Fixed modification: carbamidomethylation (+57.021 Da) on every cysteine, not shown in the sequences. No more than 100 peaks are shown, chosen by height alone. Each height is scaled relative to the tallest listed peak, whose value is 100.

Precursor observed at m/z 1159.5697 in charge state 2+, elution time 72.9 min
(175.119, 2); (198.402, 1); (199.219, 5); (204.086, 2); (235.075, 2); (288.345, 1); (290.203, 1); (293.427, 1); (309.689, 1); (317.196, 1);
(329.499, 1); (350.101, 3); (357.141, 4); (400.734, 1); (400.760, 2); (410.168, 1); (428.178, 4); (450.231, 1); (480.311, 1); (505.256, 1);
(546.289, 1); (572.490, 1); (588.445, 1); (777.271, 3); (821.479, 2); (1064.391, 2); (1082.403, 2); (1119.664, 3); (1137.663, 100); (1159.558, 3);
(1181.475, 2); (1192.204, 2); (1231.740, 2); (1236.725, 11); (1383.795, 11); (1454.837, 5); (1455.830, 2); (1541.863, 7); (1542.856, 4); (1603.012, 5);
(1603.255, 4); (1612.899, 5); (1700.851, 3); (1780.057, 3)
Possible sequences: {"M[+15.9949]SDPSGDASAFVPPATVLLEAAR": "probable, 90%"}
Mods: oxidation on M1
Molecular formula: C100H160N26O35S
Theoretical neutral mass: 2317.1260 Da
Share of listed intensity explained: 79%
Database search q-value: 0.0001
Protein: AP complex subunit beta (A0A3Q0KED0)
Position in protein: 742-764
Species: Schistosoma mansoni
Observed mass: 2317.125 Da
Residues the ladder does not order: M1-S2, P4-D7, P13-E20
Annotation: 175.12 [y1], 235.08 [b2], 317.20 [y3], 350.10 [b3], 357.14 [internal DPSG], 428.18 [internal PSGDA], 777.27 [b8], 1064.39 [b11-H2O], 1082.40 [b11], 1119.66 [y11-H2O], 1137.66 [y11], 1181.48 [b12], 1236.73 [y12], 1383.80 [y13], 1454.84 [y14], 1455.83 [y14 13C], 1541.86 [y15], 1542.86 [y15 13C], 1612.90 [y16]

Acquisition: Sample: Schistosoma mansoni. Experimental condition: material: esophageal fragment; time: adult, 45 days after mouse infection. Digested with trypsin.